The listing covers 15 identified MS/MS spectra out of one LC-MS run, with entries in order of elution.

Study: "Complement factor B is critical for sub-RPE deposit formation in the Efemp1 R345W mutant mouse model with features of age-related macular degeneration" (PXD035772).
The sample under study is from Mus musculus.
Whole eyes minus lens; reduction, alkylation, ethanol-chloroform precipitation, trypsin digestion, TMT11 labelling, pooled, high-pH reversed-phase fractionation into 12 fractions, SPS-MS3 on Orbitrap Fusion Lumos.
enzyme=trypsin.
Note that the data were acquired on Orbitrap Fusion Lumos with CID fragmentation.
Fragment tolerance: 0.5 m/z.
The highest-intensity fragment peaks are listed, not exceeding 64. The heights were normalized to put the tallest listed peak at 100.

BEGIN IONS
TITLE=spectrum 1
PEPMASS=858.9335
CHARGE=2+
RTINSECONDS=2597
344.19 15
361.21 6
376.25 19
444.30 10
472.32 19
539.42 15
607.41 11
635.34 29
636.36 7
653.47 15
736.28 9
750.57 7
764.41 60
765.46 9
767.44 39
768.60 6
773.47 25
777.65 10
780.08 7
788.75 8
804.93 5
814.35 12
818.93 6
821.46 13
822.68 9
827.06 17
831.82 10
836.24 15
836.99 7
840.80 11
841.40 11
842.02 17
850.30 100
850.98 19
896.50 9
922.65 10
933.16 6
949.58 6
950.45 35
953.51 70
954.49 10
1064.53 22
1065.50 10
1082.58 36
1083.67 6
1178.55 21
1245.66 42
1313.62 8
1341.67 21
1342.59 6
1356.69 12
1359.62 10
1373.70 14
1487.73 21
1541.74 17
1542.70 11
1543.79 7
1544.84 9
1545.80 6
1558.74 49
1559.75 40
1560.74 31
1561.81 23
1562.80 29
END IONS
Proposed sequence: [TMT6plex]-NQYEGENNYK[TMT6plex] (high)
Assignments:
344.19 b(1)+
376.25 y(1)+
444.30 a(2)+
472.32 b(2)+
539.42 y(2)+
607.41 a(3)+
635.34 b(3)+
653.47 y(3)+
750.57 y(4)-NH3+
764.41 b(4)+
765.46 b(4)+ iso1
767.44 y(4)+
768.60 y(4)+ iso1
821.46 b(5)+
850.30 parent-H2O++
896.50 y(5)+
950.45 b(6)+
953.51 y(6)+
954.49 y(6)+ iso1
1064.53 b(7)+
1082.58 y(7)+
1083.67 y(7)+ iso1
1178.55 b(8)+
1245.66 y(8)+
1313.62 a(9)+
1341.67 b(9)+
1342.59 b(9)+ iso1
1356.69 y(9)-NH3+
1373.70 y(9)+

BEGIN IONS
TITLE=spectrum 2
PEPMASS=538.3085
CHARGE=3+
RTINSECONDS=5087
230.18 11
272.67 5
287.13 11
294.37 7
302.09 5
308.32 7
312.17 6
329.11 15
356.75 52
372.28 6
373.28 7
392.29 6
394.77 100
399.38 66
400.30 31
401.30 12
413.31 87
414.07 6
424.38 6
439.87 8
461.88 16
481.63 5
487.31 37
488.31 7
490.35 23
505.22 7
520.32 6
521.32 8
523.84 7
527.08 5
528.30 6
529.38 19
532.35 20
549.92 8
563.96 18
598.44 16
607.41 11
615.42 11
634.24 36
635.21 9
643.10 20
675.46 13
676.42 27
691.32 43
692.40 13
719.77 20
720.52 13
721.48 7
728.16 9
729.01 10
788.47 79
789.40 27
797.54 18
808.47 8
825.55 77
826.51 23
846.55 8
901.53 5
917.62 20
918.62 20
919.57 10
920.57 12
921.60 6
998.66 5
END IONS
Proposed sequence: [TMT6plex]-RASAPLPGFSAPGR (high)
Assignments:
272.67 b(3)++
308.32 b(4)++
312.17 y(3)-NH3+
329.11 y(3)+
356.75 b(5)++
394.77 y(8)++
400.30 y(4)+
401.30 y(4)+ iso1
413.31 b(6)++
461.88 b(7)++
487.31 y(5)+
488.31 y(5)+ iso1
490.35 b(8)++
532.35 parent-H2O+++
563.96 b(9)++
598.44 b(10)-H2O++ or b(4)-NH3+
607.41 b(10)++
615.42 b(4)+
634.24 y(6)+
635.21 y(6)+ iso1
643.10 b(11)++
691.32 y(7)+ or b(12)++
788.47 y(8)+
789.40 y(8)+ iso1
797.54 a(6)+
808.47 b(6)-NH3+
825.55 b(6)+
826.51 b(6)+ iso1
901.53 y(9)+
998.66 y(10)+

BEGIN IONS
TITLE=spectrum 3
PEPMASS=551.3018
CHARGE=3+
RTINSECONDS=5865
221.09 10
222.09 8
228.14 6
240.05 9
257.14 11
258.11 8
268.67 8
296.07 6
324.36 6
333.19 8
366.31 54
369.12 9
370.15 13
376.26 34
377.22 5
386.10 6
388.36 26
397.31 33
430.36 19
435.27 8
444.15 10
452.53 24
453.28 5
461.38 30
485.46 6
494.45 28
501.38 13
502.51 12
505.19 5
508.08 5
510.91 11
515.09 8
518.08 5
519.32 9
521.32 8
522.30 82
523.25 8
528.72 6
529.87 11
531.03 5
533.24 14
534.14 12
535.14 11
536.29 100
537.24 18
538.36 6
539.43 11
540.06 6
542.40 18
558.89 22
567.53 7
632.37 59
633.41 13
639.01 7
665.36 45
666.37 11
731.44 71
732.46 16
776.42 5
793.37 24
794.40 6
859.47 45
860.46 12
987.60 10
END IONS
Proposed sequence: [TMT6plex]-SLAMVQQEC[Carbamidomethyl]K[TMT6plex] (high)
Assignments:
268.67 y(2)++
333.19 y(3)++
366.31 b(5)++
376.26 y(1)+
377.22 y(1)+ iso1
397.31 y(4)++
430.36 b(2)+ or b(6)++
461.38 y(5)++
485.46 b(7)-H2O++
494.45 b(7)++
501.38 b(3)+
510.91 y(6)++
519.32 y(2)-NH3+
536.29 y(2)+
537.24 y(2)+ iso1
558.89 b(8)++
632.37 b(4)+
633.41 b(4)+ iso1
639.01 b(9)++
665.36 y(3)+
666.37 y(3)+ iso1
731.44 b(5)+
732.46 b(5)+ iso1
776.42 y(4)-NH3+
793.37 y(4)+
794.40 y(4)+ iso1
859.47 b(6)+
860.46 b(6)+ iso1
987.60 b(7)+

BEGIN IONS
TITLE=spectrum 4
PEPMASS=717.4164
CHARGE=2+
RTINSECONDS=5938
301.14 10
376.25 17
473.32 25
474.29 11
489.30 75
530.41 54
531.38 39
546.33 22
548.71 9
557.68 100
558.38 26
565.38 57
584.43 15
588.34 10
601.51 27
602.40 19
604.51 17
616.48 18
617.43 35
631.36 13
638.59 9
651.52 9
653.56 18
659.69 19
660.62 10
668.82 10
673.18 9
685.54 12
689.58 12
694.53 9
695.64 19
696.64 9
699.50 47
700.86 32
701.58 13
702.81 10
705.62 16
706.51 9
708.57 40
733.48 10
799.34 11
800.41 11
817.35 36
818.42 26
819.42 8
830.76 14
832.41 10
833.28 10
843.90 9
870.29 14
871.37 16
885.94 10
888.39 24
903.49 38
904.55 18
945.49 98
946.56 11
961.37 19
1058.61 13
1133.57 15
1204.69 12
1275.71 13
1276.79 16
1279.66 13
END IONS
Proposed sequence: [TMT6plex]-ATEGIEDIK[TMT6plex] (high)
Assignments:
301.14 b(1)+
376.25 y(1)+
489.30 y(2)+
588.34 b(4)+
604.51 y(3)+
701.58 b(5)+
708.57 parent-H2O++
733.48 y(4)+
903.49 y(6)+
904.55 y(6)+ iso1
945.49 b(7)+
946.56 b(7)+ iso1
1058.61 b(8)+
1133.57 y(8)+

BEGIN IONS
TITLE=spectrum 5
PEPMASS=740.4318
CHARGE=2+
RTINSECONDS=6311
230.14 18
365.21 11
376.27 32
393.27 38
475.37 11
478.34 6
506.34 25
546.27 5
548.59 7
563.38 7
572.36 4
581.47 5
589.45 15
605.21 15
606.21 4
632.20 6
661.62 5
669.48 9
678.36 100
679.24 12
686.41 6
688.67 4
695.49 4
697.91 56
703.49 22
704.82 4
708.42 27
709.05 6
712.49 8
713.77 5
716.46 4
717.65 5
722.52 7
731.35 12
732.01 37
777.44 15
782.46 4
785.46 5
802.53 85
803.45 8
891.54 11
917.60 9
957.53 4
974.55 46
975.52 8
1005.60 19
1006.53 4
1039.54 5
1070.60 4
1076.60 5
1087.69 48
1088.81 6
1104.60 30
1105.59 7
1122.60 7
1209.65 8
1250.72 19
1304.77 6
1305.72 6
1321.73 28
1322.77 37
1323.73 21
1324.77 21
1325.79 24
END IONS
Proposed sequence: [TMT6plex]-YLGDVNNVK[TMT6plex] (high)
Assignments:
365.21 a(1)+
376.27 y(1)+
393.27 b(1)+
475.37 y(2)+
478.34 a(2)+
506.34 b(2)+
563.38 b(3)+
572.36 y(3)-NH3+
589.45 y(3)+
678.36 b(4)+
679.24 b(4)+ iso1
686.41 y(4)-NH3+
703.49 y(4)+
731.35 parent-H2O++
777.44 b(5)+
785.46 y(5)-NH3+
802.53 y(5)+
803.45 y(5)+ iso1
891.54 b(6)+
917.60 y(6)+
957.53 y(7)-NH3+
974.55 y(7)+
975.52 y(7)+ iso1
1005.60 b(7)+
1006.53 b(7)+ iso1
1070.60 y(8)-NH3+
1076.60 a(8)+
1087.69 y(8)+
1088.81 y(8)+ iso1
1104.60 b(8)+
1105.59 b(8)+ iso1

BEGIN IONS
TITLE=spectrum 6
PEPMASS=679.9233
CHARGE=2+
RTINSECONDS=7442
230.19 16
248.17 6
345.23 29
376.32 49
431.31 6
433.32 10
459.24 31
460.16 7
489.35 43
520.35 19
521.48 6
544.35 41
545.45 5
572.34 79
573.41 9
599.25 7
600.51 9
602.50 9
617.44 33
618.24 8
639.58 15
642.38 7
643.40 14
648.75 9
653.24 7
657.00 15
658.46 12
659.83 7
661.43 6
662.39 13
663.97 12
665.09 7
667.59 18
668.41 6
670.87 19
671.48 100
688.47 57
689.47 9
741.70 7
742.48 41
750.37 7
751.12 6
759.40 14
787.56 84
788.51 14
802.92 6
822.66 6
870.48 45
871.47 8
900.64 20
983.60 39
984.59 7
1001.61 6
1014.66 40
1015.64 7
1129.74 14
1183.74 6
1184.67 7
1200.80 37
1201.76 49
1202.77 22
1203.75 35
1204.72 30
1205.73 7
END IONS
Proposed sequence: [TMT6plex]-DNIVAQLK[TMT6plex] (high)
Assignments:
345.23 b(1)+
376.32 y(1)+
431.31 a(2)+
459.24 b(2)+
460.16 b(2)+ iso1
489.35 y(2)+
544.35 a(3)+
572.34 b(3)+
573.41 b(3)+ iso1
617.44 y(3)+
618.24 y(3)+ iso1
643.40 a(4)+
670.87 parent-H2O++
688.47 y(4)+
689.47 y(4)+ iso1
742.48 b(5)+
787.56 y(5)+
788.51 y(5)+ iso1
870.48 b(6)+
871.47 b(6)+ iso1
900.64 y(6)+
983.60 b(7)+
984.59 b(7)+ iso1
1014.66 y(7)+
1015.64 y(7)+ iso1

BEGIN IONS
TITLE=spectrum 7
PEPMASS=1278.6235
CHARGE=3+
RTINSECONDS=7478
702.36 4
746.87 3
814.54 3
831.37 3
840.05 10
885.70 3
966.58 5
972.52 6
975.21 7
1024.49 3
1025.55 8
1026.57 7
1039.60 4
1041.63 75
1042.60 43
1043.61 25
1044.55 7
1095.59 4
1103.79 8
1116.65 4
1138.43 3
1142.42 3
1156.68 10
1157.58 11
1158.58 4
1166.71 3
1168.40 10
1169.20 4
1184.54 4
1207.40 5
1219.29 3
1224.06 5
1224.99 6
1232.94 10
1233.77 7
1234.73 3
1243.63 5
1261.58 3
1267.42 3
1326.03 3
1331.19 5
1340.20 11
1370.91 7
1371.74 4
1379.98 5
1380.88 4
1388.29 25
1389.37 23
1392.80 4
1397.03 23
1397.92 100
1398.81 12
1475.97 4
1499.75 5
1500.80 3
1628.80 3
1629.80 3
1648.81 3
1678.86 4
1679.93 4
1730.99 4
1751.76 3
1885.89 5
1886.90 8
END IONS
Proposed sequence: [TMT6plex]-QLNQTASAPNHTADNGVGAEEETLDPNQYYK[TMT6plex] (fairly high)
Assignments:
702.36 y(3)+
814.54 b(5)+
840.05 b(14)++
885.70 b(6)+
972.52 b(7)+
975.21 b(17)++
1025.55 b(8)-H2O+
1041.63 y(6)+
1042.60 y(6)+ iso1
1103.79 b(20)++
1156.68 y(7)+
1168.40 b(21)++
1232.94 b(22)++
1370.91 y(9)+
1371.74 y(9)+ iso1
1388.29 b(25)-H2O++
1397.03 b(25)++
1499.75 y(10)+
1500.80 y(10)+ iso1
1628.80 y(11)+
1629.80 y(11)+ iso1
1678.86 b(14)+
1679.93 b(14)+ iso1
1885.89 y(14)+

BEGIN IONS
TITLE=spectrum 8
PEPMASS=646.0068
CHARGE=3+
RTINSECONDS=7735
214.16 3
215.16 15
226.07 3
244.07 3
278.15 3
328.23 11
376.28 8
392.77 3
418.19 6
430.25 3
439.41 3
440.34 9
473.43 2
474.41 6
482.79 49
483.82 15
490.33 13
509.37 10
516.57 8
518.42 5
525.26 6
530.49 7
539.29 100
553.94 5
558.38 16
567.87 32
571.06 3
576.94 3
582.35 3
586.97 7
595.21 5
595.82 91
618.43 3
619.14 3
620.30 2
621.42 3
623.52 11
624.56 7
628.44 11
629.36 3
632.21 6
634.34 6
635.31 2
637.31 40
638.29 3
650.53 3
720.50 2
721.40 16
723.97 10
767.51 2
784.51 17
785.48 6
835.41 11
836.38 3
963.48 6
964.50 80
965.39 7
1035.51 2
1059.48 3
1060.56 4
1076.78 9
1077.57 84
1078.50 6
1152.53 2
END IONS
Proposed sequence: [TMT6plex]-AVQM[Oxidation]GM[Oxidation]SSVFFNK[TMT6plex] (fairly high)
Assignments:
376.28 y(1)+
440.34 b(6)++
490.33 y(2)+
567.87 b(9)-H2O++
576.94 b(9)++
637.31 y(3)+
638.29 y(3)+ iso1
650.53 b(10)++
723.97 b(11)++
767.51 y(4)-NH3+
784.51 y(4)+
785.48 y(4)+ iso1
1035.51 b(8)-H2O+
1152.53 b(9)+

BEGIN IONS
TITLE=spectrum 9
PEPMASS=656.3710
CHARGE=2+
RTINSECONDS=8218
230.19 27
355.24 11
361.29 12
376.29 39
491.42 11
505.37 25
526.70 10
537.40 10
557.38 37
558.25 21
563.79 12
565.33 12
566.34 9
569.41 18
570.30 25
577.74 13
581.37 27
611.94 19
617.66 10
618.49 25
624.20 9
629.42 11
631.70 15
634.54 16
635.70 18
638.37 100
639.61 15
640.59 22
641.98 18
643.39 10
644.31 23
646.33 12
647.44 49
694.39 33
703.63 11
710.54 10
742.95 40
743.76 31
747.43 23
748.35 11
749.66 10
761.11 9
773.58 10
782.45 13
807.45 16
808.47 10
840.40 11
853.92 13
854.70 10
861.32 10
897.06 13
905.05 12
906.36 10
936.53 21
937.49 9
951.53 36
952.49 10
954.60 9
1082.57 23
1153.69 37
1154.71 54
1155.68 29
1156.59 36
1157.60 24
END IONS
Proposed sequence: [TMT6plex]-MGFEIEK[TMT6plex] (high)
Assignments:
361.29 b(1)+
376.29 y(1)+
505.37 y(2)+
537.40 a(3)+
565.33 b(3)+
618.49 y(3)+
647.44 parent-H2O++
694.39 b(4)+
747.43 y(4)+
748.35 y(4)+ iso1
807.45 b(5)+
808.47 b(5)+ iso1
936.53 b(6)+
937.49 b(6)+ iso1
951.53 y(6)+
952.49 y(6)+ iso1

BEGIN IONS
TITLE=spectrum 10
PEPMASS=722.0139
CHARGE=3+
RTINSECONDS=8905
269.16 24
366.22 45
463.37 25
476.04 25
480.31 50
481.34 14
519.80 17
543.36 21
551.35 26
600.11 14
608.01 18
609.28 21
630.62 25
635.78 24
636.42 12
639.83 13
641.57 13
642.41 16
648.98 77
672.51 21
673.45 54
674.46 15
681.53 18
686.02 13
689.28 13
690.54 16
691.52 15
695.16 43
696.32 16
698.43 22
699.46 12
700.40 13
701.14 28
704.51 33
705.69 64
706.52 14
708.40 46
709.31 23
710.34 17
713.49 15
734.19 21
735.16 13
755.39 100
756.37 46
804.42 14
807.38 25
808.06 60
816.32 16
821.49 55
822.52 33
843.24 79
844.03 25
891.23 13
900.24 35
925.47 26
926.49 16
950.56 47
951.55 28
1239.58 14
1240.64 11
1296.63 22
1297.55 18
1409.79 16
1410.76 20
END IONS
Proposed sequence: [TMT6plex]-DTYVIEC[Carbamidomethyl]EGIGM[Oxidation]ANPHL (high)
Assignments:
269.16 y(2)+
366.22 y(3)+
463.37 y(9)++
480.31 y(4)+
481.34 y(4)+ iso1
551.35 y(5)+
608.01 y(11)++
609.28 b(3)+
639.83 b(9)-H2O++
648.98 b(9)++
672.51 y(12)++
698.43 y(6)+
699.46 y(6)+ iso1
705.69 b(10)++
708.40 b(4)+
709.31 b(4)+ iso1
734.19 b(11)++
755.39 y(7)+
756.37 y(7)+ iso1
807.38 b(12)++
821.49 b(5)+
822.52 b(5)+ iso1
843.24 b(13)++
900.24 b(14)++
925.47 y(9)+
926.49 y(9)+ iso1
950.56 b(6)+
951.55 b(6)+ iso1
1239.58 b(8)+
1240.64 b(8)+ iso1
1296.63 b(9)+
1297.55 b(9)+ iso1
1409.79 b(10)+

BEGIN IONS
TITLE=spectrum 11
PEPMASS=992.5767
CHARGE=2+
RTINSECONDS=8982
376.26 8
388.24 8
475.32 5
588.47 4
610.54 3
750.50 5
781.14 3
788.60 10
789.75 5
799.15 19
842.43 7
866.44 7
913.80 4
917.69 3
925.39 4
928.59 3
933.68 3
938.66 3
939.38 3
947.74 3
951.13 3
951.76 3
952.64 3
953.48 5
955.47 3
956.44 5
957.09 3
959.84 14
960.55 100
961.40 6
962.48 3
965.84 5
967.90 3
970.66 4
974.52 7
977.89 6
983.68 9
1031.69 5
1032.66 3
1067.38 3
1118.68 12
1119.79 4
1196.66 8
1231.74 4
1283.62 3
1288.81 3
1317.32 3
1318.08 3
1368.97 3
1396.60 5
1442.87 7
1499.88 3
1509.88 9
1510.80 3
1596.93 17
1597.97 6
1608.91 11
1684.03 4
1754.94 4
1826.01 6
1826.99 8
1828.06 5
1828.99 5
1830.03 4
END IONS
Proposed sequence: [TMT6plex]-ASPGPGGLSGGESLLVK[TMT6plex] (high)
Assignments:
376.26 y(1)+
388.24 b(2)+
475.32 y(2)+
588.47 y(3)+
750.50 y(14)++
788.60 y(5)+
789.75 y(5)+ iso1
799.15 y(15)++
866.44 b(8)+
917.69 y(6)+
953.48 b(9)+
974.52 y(7)+
983.68 parent-H2O++
1031.69 y(8)+
1032.66 y(8)+ iso1
1118.68 y(9)+
1119.79 y(9)+ iso1
1196.66 b(12)+
1231.74 y(10)+
1283.62 b(13)+
1288.81 y(11)+
1396.60 b(14)+
1442.87 y(13)+
1499.88 y(14)+
1509.88 b(15)+
1510.80 b(15)+ iso1
1596.93 y(15)+
1597.97 y(15)+ iso1
1608.91 b(16)+
1684.03 y(16)+

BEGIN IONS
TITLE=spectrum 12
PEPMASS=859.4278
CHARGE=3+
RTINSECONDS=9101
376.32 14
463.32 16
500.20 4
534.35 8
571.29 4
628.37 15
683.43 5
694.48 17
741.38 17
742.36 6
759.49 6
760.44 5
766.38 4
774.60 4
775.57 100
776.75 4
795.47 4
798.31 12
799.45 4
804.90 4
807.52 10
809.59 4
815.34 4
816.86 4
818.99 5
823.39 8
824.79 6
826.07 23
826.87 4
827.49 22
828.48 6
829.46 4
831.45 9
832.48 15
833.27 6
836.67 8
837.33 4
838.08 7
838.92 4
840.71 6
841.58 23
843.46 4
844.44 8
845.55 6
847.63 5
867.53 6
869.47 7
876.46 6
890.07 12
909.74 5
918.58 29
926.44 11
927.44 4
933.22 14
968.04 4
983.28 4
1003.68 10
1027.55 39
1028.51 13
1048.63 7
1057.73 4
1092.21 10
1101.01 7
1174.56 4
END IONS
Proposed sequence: [Acetyl]-AASEVAGLGAGTPSPSESSALC[Carbamidomethyl]ASK[TMT6plex] (high)
Assignments:
376.32 y(1)+
463.32 y(2)+
500.20 b(5)+
534.35 y(3)+
571.29 b(6)+
628.37 b(7)+
694.48 y(4)+
741.38 b(8)+
742.36 b(8)+ iso1
775.57 y(13)++
798.31 b(9)+
799.45 b(9)+ iso1
807.52 y(5)+
826.07 y(14)++
869.47 b(10)+
890.07 y(16)++
918.58 y(17)++
926.44 b(11)+
927.44 b(11)+ iso1
933.22 b(21)-H2O++
1003.68 y(19)++
1027.55 b(12)+
1028.51 b(12)+ iso1
1092.21 b(24)-H2O++
1101.01 b(24)++

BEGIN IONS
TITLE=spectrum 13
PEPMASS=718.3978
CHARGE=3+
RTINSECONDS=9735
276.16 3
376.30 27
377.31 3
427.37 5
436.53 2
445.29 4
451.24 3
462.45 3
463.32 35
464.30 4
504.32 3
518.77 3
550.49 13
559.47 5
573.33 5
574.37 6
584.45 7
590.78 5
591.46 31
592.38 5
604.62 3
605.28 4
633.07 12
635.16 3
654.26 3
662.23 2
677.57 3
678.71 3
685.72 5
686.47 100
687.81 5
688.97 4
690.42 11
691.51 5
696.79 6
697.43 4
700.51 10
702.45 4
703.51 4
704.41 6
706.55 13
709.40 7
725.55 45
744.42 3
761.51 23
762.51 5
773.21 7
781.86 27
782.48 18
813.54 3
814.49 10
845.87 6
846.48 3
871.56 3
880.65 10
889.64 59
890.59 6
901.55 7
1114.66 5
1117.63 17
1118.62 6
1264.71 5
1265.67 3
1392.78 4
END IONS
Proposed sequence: [TMT6plex]-LLQTESSEFQGLQSK[TMT6plex] (high)
Assignments:
376.30 y(1)+
377.31 y(1)+ iso1
463.32 y(2)+
464.30 y(2)+ iso1
518.77 y(7)++
550.49 b(8)-H2O++
559.47 b(8)++
573.33 y(3)-H2O+
584.45 b(3)+
591.46 y(3)+
592.38 y(3)+ iso1
633.07 b(9)++
686.47 y(4)-H2O+
704.41 y(4)+
725.55 b(11)++
761.51 y(5)+
762.51 y(5)+ iso1
781.86 b(12)++
814.49 b(5)+
871.56 y(6)-H2O+
880.65 b(14)-H2O++
889.64 y(6)+ or b(14)++
901.55 b(6)+
1117.63 b(8)+
1118.62 b(8)+ iso1
1264.71 b(9)+
1265.67 b(9)+ iso1
1392.78 b(10)+

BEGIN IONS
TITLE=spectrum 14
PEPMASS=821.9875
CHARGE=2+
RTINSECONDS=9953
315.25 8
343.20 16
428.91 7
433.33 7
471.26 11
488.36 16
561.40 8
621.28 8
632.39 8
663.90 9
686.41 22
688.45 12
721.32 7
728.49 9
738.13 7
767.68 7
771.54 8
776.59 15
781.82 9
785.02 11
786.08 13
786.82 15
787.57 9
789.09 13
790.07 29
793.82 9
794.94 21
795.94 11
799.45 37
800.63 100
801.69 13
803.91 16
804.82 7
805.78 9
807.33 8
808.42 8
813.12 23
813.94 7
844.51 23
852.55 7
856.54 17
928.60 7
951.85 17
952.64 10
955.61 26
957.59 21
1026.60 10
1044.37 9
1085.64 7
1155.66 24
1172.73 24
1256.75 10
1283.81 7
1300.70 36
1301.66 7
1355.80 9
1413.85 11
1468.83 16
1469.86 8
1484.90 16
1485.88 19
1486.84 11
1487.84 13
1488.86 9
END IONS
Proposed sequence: [TMT6plex]-LQSQLGVAETVLR (high)
Assignments:
315.25 a(1)+
343.20 b(1)+
471.26 b(2)+ or y(4)-NH3+
488.36 y(4)+
686.41 b(4)+
688.45 y(6)+
771.54 a(5)+
799.45 b(5)+
813.12 parent-H2O++
844.51 y(8)+
856.54 b(6)+
955.61 b(7)+
957.59 y(9)+
1026.60 b(8)+
1085.64 y(10)+
1155.66 b(9)+
1172.73 y(11)+
1256.75 b(10)+
1283.81 y(12)-NH3+
1300.70 y(12)+
1301.66 y(12)+ iso1
1355.80 b(11)+
1468.83 b(12)+
1469.86 b(12)+ iso1

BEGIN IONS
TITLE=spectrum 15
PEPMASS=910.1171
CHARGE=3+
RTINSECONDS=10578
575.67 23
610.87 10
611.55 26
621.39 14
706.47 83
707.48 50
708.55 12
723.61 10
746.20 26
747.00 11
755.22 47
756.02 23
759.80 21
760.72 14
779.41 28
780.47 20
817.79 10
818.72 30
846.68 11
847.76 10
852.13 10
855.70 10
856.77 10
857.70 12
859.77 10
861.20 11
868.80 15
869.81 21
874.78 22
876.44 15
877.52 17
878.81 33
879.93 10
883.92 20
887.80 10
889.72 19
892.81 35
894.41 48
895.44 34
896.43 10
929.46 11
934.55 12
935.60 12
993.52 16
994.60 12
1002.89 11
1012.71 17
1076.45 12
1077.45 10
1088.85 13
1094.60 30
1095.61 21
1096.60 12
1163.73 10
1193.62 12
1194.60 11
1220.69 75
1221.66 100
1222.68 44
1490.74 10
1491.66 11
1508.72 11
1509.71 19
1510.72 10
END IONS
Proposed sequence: [TMT6plex]-ITYVPMTGGAPSMVTVDGTDTETR (fairly high)
Assignments:
621.39 y(5)+
706.47 b(4)+ or y(13)++
755.22 y(14)++
779.41 y(7)+
868.80 b(15)++
876.44 y(8)-H2O+
894.41 y(8)+
895.44 y(8)+ iso1
934.55 b(6)+
993.52 y(9)+
994.60 y(9)+ iso1
1094.60 y(10)+
1095.61 y(10)+ iso1
1193.62 y(11)+
1220.69 b(10)+
1490.74 y(14)-H2O+
1491.66 y(14)-NH3+
1508.72 y(14)+